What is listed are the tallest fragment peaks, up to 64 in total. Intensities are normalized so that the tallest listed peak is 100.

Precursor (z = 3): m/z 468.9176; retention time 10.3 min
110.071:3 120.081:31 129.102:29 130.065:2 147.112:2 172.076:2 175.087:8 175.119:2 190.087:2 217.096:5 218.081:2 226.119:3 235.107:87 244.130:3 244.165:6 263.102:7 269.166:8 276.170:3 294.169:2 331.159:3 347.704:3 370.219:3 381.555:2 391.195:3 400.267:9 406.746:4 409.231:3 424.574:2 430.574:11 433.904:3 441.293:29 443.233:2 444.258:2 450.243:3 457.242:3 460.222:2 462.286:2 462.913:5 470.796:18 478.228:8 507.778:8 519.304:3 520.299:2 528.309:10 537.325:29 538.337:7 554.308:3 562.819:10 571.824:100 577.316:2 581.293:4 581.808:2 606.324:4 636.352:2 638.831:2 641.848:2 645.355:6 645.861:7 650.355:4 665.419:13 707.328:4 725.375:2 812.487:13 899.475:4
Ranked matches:
1) DFSDKFKHRPK	very high
Mods: none
Elemental formula: C64H97N19O17
Calculated monoisotopic mass: 1403.7310 Da
Error: -0.0 ppm
Cleavages seen: 10 of 10
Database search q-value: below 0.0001
Observed mass: 1403.731 Da
Fragment matches:
110.071 3 imm(H)
120.081 31 imm(F)
129.102 29 y1-H2O
130.065 2 unassigned
147.112 2 y1
172.076 2 unassigned
175.087 8 unassigned
175.119 2 unassigned
190.087 2 unassigned
217.096 5 unassigned
218.081 2 unassigned
226.119 3 unassigned
235.107 87 a2
244.130 3 internal DK
244.165 6 y2
263.102 7 b2
269.166 8 y4 2+
276.170 3 internal KF
294.169 2 internal HR
331.159 3 internal SDK
347.704 3 unassigned
370.219 3 unassigned
381.555 2 y9 3+
391.195 3 internal DKF
400.267 9 y3
406.746 4 y6 2+
409.231 3 unassigned
424.574 2 unassigned
430.574 11 y10 3+
433.904 3 unassigned
441.293 29 unassigned
443.233 2 unassigned
444.258 2 unassigned
450.243 3 unassigned
457.242 3 unassigned
460.222 2 unassigned
462.286 2 y7-NH3 2+
462.913 5 precursor-H2O 3+
470.796 18 y7 2+
478.228 8 internal FSDK
507.778 8 unassigned
519.304 3 y8-H2O 2+
520.299 2 y4-NH3
528.309 10 y8 2+
537.325 29 y4
538.337 7 unassigned
554.308 3 unassigned
562.819 10 y9-H2O 2+
571.824 100 y9 2+
577.316 2 unassigned
581.293 4 b9 2+
581.808 2 unassigned
606.324 4 unassigned
636.352 2 y10-H2O 2+
638.831 2 unassigned
641.848 2 unassigned
645.355 6 y10 2+
645.861 7 y10 2+ iso1
650.355 4 unassigned
665.419 13 y5
707.328 4 unassigned
725.375 2 unassigned
812.487 13 y6
899.475 4 unassigned

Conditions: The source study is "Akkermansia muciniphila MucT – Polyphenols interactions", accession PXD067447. Taxonomy: Akkermansia muciniphila ATCC BAA-835. Protease used: trypsin. MS/MS on Orbitrap Exploris 480, fragmentation by HCD.